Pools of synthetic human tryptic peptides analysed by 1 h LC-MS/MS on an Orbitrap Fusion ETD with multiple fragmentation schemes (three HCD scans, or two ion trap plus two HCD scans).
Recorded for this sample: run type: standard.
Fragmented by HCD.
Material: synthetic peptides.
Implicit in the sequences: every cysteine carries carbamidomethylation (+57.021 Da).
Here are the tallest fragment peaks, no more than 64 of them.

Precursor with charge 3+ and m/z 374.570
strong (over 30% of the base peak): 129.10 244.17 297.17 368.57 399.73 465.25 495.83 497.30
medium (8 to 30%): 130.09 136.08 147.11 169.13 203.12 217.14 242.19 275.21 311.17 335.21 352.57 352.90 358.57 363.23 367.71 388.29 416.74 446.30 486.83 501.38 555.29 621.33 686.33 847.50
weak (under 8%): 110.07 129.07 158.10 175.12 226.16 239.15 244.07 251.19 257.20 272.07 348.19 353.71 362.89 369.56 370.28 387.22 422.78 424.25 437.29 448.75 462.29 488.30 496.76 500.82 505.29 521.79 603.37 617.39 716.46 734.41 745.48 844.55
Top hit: MVRPHLLKK [0.99]
Chemical formula: C51H92N16O10S
Calculated monoisotopic mass: 1120.6903 Da
Share of listed intensity explained: 45%
Neutral mass: 1120.688 Da
Interpreted peaks:
- parent-H2O+++, 368.57
- y(8)++, 495.83
- y(1)-H2O, 129.10
- b(5), 621.33
- b(5)++, 311.17
- y(7)++, 446.30
- y(1), 147.11
- a(2), 203.12
- b(6)++, 367.71
- y(1)-NH3, 130.09
- y(3), 388.29
- y(4), 501.38
- b(7), 847.50
- y(2), 275.21
- b(6), 734.41
- y(4)++, 251.19
- b(3), 387.22
- b(7)++, 424.25
- b(8)++, 488.30
- y(2)-H2O, 257.20
- y(3)-H2O, 370.28
- Imm-H, 110.07